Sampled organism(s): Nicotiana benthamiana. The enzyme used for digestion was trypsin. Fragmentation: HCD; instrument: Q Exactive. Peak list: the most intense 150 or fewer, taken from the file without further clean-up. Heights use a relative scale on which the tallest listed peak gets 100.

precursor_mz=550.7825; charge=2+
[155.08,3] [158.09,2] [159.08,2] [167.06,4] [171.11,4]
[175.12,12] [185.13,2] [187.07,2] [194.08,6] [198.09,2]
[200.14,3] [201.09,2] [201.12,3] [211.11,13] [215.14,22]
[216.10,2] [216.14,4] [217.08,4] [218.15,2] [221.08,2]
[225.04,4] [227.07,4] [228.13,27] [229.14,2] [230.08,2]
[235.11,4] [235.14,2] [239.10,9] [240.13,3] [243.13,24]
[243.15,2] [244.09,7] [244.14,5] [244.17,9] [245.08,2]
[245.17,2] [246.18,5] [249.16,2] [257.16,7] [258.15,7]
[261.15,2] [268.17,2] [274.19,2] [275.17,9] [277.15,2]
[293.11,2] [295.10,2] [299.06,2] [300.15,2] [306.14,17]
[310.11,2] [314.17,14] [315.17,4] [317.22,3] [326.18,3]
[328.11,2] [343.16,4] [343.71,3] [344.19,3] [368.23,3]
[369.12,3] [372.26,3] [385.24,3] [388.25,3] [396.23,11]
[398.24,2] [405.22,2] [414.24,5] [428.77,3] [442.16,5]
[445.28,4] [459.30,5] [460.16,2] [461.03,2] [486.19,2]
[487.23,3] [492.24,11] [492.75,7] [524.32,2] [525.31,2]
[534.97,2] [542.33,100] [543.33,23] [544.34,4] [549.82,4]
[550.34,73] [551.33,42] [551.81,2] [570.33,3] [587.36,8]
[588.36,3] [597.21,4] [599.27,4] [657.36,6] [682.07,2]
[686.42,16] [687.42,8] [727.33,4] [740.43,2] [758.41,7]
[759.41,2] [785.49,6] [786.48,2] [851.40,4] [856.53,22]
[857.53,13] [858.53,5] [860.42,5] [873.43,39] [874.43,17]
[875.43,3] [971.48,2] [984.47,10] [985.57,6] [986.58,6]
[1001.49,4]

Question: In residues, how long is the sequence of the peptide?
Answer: The peptide is 10 residues long.

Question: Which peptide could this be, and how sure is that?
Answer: {"VQDTDPGLQK": "99%"}

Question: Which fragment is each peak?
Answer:
| m/z | ion |
|---|---|
| 155.08 | int(PG) |
| 171.11 | int(GL) |
| 200.14 | a(2) |
| 211.11 | b(2)-NH3 |
| 216.10 | int(QD-CO) |
| 217.08 | int(DT) |
| 228.13 | b(2) |
| 229.14 | b(2) 13C |
| 244.09 | int(QD) |
| 257.16 | y(2)-H2O |
| 258.15 | y(2)-NH3 |
| 268.17 | int(PGL) |
| 275.17 | y(2) |
| 343.16 | b(3) |
| 388.25 | y(3) |
| 396.23 | int(PGLQ) |
| 445.28 | y(4) |
| 492.24 | y(9)-H2O(2+) |
| 492.75 | y(9)-H2O(2+) 13C |
| 525.31 | y(5)-NH3 |
| 542.33 | y(5) |
| 543.33 | y(5) 13C |
| 544.34 | y(5) 13C2 |
| 657.36 | y(6) |
| 758.41 | y(7) |
| 759.41 | y(7) 13C |
| 873.43 | y(8) |
| 874.43 | y(8) 13C |
| 875.43 | y(8) 13C2 |
| 984.47 | y(9)-NH3 |
| 1001.49 | y(9) |